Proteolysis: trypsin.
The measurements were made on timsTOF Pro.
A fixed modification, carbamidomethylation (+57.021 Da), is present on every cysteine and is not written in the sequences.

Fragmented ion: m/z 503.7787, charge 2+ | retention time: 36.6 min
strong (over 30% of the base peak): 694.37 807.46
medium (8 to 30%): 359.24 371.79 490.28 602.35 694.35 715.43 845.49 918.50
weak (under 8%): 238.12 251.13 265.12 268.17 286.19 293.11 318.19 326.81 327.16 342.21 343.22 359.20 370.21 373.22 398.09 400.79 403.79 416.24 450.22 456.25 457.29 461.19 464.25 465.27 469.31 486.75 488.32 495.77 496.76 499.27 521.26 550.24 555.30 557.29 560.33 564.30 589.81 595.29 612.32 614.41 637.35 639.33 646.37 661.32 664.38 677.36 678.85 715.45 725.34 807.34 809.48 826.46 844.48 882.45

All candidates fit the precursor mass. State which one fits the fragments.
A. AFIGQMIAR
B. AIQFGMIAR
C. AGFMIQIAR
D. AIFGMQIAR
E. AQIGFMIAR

Pick E, AQIGFMIAR. Match counts for b and y ions: 2 for A, 3 for B, 1 for C, 1 for D and 6 for E.

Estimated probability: 99%
Ion assignments: 359.24: y3 | 490.28: y4 | 637.35: y5 | 694.37: y6 | 807.46: y7 | 370.21: b4 | 342.21: y3-NH3 | 918.50: y8-NH3 | 499.27: b5-H2O